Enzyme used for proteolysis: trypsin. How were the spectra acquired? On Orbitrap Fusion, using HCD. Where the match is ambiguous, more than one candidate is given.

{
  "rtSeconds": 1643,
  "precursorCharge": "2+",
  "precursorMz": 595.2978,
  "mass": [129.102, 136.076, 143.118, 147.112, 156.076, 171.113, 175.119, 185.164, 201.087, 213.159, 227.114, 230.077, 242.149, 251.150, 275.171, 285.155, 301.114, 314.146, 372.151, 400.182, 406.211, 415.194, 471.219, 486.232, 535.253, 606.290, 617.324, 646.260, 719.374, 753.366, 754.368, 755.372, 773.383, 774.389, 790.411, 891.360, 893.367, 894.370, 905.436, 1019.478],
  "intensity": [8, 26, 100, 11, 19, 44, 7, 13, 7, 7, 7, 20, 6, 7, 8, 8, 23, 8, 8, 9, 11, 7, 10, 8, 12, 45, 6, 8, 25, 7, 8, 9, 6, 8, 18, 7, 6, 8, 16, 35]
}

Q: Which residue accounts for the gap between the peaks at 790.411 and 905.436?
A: A gap of 115.025 fits aspartate (D), residue mass 115.027.

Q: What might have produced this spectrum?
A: {"AVNDAIAEMQK": "near certain, 99%"}

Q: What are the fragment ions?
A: {"y_1+": 147.112, "y_2+": 275.171, "y_3+": 406.211, "y_4+": 535.253, "y_5+": 606.290, "y_6+": 719.374, "y_7+": 790.411, "y_8+": 905.436, "y_9+": 1019.478, "b_2+": 171.113, "b_3+": 285.155, "b_4+": 400.182, "b_5+": 471.219, "y_1-H2O+": 129.102, "y_7-NH3+": 773.383, "a_2+": 143.118, "int AE": 201.087, "int ND": 230.077, "int NDA": 301.114}